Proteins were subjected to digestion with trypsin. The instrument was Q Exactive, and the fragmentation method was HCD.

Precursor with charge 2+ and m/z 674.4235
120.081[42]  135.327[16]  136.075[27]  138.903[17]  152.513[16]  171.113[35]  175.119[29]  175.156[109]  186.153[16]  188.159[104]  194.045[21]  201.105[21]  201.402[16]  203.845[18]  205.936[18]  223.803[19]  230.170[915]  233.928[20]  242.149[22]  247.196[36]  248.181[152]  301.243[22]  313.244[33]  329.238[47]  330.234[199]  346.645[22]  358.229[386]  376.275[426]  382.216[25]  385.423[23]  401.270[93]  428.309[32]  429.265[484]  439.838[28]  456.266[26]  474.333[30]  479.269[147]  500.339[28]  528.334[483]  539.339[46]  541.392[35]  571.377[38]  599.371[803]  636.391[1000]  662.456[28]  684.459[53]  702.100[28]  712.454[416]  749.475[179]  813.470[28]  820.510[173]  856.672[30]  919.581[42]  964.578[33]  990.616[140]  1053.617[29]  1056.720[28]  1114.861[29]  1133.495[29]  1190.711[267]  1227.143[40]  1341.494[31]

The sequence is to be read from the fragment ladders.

The precursor appears at m/z 674.4235 with charge 2+; its neutral mass is 1346.832 Da.

Stepping through the y ions from the C-terminus, beginning from water plus a proton (19.018):
y1 376.275: +357.257 = K(+229.16)
y2 539.339: +163.064 = Y
y3 636.391: +97.052 = P
y4 749.475: +113.084 = L/I
y5 820.510: +71.035 = A
y6 919.581: +99.071 = V
y7 990.616: +71.035 = A
From the final y ion to the whole peptide (MH+): 357.22 = Q with the terminal +229.16

Reading the b ions from the N-terminus, with a proton (1.007) as the start:
b1 358.229: +357.222 = Q with the terminal +229.16
b2 429.265: +71.036 = A
b3 528.334: +99.069 = V
b4 599.371: +71.037 = A
b5 712.454: +113.083 = L/I
Last b -> MH+ - H2O (whole peptide): 617.38 = residues left unassigned

The matching sequence is [TMT6plex]-QAVALPYK[TMT6plex], which has a calculated mass of 1346.833 Da. The ladders do not distinguish L from I.

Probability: 99%
Matched peaks: imm Y at 136.075, internal-AV at 171.113, cleaved tag at 230.170, internal-AVA at 242.149, a1 at 330.234, b1 at 358.229, y1 at 376.275, a2 at 401.270, b2 at 429.265, a3 at 500.339, b3 at 528.334, y2 at 539.339, a4 at 571.377, b4 at 599.371, y3 at 636.391, a5 at 684.459, b5 at 712.454, y4 at 749.475, y5 at 820.510, y6 at 919.581, y7 at 990.616